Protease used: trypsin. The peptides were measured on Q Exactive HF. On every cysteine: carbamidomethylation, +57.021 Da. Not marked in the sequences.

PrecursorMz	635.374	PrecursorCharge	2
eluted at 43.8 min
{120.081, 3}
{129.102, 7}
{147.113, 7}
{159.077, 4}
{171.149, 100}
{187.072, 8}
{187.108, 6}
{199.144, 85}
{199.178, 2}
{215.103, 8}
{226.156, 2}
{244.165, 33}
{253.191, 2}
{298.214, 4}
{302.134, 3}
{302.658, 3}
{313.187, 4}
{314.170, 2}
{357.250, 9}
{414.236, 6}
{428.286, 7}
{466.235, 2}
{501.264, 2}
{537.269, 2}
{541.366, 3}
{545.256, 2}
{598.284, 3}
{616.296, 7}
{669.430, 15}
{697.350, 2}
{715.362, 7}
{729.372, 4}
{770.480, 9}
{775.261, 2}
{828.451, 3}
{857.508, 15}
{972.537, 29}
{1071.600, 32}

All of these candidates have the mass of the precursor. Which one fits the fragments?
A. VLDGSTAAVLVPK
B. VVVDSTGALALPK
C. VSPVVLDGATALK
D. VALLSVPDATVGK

B, sequence VVVDSTGALALPK.

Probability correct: 99%
Peak assignments: 129.102 = y1-H2O, 147.113 = y1, 159.077 = int. TG, 171.149 = a2, 187.108 = int. VD-CO, 199.144 = b2, 215.103 = int. VD, 226.156 = y2-H2O, 244.165 = y2, 298.214 = b3, 302.134 = int. VDS, 313.187 = int. GALA, 314.170 = int. VVD, 357.250 = y3, 428.286 = y4, 541.366 = y5, 669.430 = y7, 729.372 = b8, 770.480 = y8, 857.508 = y9, 972.537 = y10, 1071.600 = y11